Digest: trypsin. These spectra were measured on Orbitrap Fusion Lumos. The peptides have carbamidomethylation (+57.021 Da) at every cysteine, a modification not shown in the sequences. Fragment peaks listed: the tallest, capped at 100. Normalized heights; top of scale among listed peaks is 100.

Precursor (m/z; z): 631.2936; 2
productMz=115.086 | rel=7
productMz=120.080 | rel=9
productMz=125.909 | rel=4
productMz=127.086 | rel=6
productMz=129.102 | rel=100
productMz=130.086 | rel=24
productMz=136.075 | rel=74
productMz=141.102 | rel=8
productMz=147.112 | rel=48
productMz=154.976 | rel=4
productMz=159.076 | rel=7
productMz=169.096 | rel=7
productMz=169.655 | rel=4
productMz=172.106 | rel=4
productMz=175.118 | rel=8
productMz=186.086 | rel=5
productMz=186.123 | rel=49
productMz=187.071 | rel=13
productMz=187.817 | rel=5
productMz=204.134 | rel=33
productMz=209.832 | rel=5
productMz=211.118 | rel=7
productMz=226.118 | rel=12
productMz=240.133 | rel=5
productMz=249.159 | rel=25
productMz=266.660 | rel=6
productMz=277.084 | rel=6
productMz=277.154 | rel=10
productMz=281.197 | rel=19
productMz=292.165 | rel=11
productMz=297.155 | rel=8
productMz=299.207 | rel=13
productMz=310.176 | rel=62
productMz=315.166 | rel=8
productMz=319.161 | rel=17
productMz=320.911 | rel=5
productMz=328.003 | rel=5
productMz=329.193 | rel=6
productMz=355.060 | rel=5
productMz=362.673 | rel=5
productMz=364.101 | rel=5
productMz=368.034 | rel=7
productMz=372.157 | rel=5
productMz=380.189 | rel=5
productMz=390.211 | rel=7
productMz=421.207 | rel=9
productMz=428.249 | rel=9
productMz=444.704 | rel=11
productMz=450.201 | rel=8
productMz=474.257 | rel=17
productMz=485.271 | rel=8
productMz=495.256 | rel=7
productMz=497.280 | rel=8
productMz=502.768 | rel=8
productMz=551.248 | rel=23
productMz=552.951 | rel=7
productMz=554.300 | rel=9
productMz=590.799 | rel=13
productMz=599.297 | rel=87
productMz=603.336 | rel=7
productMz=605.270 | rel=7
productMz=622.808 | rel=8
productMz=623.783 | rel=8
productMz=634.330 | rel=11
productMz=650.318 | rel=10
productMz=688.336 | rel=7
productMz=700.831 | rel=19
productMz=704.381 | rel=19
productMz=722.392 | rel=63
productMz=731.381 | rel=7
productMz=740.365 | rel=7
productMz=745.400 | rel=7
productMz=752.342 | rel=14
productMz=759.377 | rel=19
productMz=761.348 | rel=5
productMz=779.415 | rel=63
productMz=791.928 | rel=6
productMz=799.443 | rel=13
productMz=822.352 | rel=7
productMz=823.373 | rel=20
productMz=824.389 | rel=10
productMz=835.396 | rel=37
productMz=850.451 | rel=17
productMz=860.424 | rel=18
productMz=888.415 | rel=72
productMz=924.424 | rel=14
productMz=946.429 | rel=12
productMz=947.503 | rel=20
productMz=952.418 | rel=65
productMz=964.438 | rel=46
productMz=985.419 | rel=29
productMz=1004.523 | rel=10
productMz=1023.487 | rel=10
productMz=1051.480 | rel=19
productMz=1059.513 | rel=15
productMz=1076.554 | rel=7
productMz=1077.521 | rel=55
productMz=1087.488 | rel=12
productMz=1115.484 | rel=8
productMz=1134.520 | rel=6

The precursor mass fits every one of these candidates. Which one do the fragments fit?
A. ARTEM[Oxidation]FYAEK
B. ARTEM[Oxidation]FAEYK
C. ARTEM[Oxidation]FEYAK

Option B: ARTEM[Oxidation]FAEYK.

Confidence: 98%
Fragment annotation: 120.080 imm. F, 129.102 y1-H2O, 130.086 y1-NH3, 136.075 imm. Y, 147.112 y1, 211.118 b2-NH3, 292.165 y2-H2O, 310.176 y2, 329.193 b3, 421.207 y3-H2O, 599.297 p-CH4SO 2+, 605.270 b5, 688.336 b6-CH4SO, 752.342 b6, 759.377 b7-CH4SO, 823.373 b7, 888.415 b8-CH4SO, 924.424 a8, 952.418 b8, 1051.480 b9-CH4SO, 1087.488 a9, 1115.484 b9